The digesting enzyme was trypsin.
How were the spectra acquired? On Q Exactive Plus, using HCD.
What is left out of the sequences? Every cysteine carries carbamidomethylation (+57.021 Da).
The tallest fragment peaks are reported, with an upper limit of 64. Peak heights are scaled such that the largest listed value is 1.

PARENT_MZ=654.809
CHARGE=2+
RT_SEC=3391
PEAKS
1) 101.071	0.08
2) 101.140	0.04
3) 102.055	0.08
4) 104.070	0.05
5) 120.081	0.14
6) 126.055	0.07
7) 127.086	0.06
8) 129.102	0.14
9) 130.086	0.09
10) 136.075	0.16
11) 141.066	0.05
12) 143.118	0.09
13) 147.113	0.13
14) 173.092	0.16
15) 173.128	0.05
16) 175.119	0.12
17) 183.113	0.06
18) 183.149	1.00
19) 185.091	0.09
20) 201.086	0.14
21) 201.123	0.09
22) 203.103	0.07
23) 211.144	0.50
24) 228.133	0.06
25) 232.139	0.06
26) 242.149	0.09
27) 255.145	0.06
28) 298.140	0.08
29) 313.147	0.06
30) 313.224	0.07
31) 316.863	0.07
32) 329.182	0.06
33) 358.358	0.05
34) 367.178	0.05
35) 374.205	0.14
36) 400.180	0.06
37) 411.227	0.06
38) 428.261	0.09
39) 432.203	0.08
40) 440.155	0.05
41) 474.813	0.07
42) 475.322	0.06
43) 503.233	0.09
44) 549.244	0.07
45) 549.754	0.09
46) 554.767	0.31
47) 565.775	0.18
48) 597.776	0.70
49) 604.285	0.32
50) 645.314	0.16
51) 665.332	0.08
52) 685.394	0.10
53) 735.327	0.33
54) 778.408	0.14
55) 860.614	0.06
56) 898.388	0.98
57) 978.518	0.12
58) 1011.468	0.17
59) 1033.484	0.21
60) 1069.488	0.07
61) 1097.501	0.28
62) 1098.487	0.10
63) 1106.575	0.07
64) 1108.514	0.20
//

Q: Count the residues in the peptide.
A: Peptide length = 11 residues.

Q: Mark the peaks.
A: Imm-E = 102.06, Imm-Y = 136.08, a2 = 173.09, y1 = 175.12, b2 = 201.09, y2-NH3 = 255.15, b3 = 298.14, int. PIY = 374.21, b4 = 411.23, y3 = 432.20, y4 = 503.23, y9++ = 554.77, y5 = 604.29, y6 = 735.33, y7 = 898.39, y8 = 1011.47, y9 = 1108.51

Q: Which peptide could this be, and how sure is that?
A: AEPIYMTACPR
Est. probability: 0.99
Other contenders: none

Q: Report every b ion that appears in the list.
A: b2, b3 and b4.

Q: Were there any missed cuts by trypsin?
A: No missed cleavages.

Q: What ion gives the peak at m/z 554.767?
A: It is y9++ at m/z 554.767: the last 9 residues (PIYMTACPR), charge 2+.

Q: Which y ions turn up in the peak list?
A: y1, y3, y4, y5, y6, y7, y8 and y9.